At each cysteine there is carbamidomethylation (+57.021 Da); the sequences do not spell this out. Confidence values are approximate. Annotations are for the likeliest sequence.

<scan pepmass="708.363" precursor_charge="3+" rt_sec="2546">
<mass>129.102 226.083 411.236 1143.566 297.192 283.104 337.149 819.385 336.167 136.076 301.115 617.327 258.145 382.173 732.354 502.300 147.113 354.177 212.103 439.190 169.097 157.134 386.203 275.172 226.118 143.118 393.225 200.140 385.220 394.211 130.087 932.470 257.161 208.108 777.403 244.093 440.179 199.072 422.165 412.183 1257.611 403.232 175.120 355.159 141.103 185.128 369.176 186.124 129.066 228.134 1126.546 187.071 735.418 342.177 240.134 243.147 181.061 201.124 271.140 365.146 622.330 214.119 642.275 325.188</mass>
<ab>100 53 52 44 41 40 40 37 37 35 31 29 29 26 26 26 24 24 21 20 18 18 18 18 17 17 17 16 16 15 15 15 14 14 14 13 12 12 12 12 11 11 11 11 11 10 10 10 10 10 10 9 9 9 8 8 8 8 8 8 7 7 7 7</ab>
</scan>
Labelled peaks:
ion	m/z
y1-18	129.10
y1-17	130.09
internal PA-28	141.10
y1	147.11
internal PA	169.10
internal AK	200.14
internal LS	201.12
internal NP	212.10
internal GVG	214.12
b2-18	226.08
internal NL	228.13
internal KN	243.15
b2	244.09
y2-18	257.16
y2-17	258.15
internal NGV	271.14
y2	275.17
b3-18	283.10
internal PAK	297.19
b3	301.12
internal PNL	325.19
b4-18	382.17
y3-18	385.22
y3-17	386.20
y3	403.23
internal PAKN	411.24
b5-18	439.19
b5-17	440.18
y4	502.30
y5	617.33
internal PAKNPN	622.33
internal PNLSDD	642.28
y6	732.35
y14^2+	777.40
y7	819.39
y8	932.47
y10-17	1126.55
y10	1143.57
y11	1257.61
Leading candidate: ENGVGIPAKNPNLSDDVQQK (prob. 0.99)
Mods: none
Chemical formula: C89H147N27O33
Calculated mass: 2122.0655 Da
Intensity explained: 70%
Bonds covered: 13 of 19
Residues whose order the peaks leave open: E1-N2, V4-I6, P7-K9, P11-N12

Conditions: The analysed material came from Treponema denticola ATCC 35405. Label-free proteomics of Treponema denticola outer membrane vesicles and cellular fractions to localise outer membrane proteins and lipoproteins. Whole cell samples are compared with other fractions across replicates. Digestion of the proteins employed trypsin. Recorded with HCD fragmentation (instrument: Q Exactive).